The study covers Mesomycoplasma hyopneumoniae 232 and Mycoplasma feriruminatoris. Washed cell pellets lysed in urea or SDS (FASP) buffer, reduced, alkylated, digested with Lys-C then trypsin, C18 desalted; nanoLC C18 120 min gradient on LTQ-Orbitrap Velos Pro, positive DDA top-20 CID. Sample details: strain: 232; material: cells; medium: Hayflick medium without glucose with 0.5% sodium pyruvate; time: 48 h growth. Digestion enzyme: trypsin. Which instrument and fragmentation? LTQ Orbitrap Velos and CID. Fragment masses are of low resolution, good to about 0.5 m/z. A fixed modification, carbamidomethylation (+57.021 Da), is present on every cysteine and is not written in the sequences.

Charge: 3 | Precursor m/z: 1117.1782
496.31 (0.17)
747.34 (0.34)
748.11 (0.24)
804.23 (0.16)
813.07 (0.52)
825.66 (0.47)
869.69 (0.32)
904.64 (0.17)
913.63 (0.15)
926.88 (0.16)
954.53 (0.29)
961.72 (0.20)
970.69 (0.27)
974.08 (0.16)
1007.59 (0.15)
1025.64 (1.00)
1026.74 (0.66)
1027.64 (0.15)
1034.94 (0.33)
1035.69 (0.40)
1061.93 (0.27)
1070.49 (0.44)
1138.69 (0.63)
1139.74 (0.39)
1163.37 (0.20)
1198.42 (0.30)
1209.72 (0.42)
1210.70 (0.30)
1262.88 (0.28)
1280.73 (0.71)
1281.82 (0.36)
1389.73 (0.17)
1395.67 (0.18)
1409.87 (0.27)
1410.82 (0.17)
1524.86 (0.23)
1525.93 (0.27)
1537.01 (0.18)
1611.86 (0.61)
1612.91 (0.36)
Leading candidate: NYGPEAHEHPDFVMLSN(deam)EAAIAESLEYASR picked at isotope +1
Estimated confidence: good
Elemental formula: C146H214N38O51S
Theoretical neutral mass: 3347.5041 Da
Explained intensity: 80%
Protein: Phosphotriesterase-related protein (mhp389, Q600R5)
Organism: Mesomycoplasma hyopneumoniae
Precursor neutral mass: 3348.513 Da (M+1 peak)
Residues whose order the peaks leave open: N1-V13, S24-E26, Y27-R30
Peaks accounted for:
496.31 y4
825.66 y7
954.53 y8
1025.64 y9
1138.69 y10
1209.72 y11
1280.73 y12
1409.87 y13
1524.86 y14
1611.86 y15
747.34 b13^2
813.07 b14^2
869.69 b15^2
970.69 b17^2
1034.94 b18^2
1070.49 b19^2
1198.42 b22^2
1262.88 b23^2
1007.59 y9-H2O
961.72 b17-H2O^2
1026.74 y9 isotope
1139.74 y10 isotope
1210.70 y11 isotope
1281.82 y12 isotope
1410.82 y13 isotope
1525.93 y14 isotope
1612.91 y15 isotope